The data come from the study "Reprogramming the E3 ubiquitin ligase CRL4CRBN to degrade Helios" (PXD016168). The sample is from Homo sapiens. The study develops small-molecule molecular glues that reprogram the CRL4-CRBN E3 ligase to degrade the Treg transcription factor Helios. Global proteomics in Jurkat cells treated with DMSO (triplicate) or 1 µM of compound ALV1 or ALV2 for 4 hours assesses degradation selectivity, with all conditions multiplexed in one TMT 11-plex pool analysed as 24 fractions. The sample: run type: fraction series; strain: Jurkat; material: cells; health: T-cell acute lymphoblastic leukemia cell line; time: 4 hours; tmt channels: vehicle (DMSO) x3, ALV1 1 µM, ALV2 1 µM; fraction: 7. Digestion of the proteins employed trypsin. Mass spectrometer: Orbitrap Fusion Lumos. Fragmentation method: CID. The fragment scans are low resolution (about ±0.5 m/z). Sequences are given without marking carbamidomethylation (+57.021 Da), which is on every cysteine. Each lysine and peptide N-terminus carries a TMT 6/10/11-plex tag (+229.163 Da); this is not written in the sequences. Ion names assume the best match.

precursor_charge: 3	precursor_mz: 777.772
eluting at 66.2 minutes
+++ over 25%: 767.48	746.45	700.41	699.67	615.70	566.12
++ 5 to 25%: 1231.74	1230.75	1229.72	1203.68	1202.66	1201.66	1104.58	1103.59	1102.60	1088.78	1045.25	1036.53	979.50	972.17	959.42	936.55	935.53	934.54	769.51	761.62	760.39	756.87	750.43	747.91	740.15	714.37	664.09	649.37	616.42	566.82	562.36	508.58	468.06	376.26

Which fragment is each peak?
376.26: y1 | 468.06: y7++ | 508.58: b5++ | 562.36: y3 | 566.12: b6++ | 615.70: b7++ | 649.37: y4 | 664.09: b8++ | 699.67: b9++ | 714.37: y12-H2O++ | 747.91: b10++ | 750.43: y5 | 934.54: y7 | 1102.60: y9 | 1201.66: y10 | 1229.72: b7

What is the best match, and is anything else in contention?
ADKIEDVPAPSTSADK
Estimated confidence: 99%
Alternatives: n/a

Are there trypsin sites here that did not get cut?
Yes; the enzyme missed 1, after K3.

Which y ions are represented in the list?
y1, y3, y4, y5, y7, y9 and y10.

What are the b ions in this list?
b5, b6, b7, b8, b9 and b10.

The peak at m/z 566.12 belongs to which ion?
What appears at m/z 566.12 is b6++, namely the first 6 residues (ADKIED), charge 2+.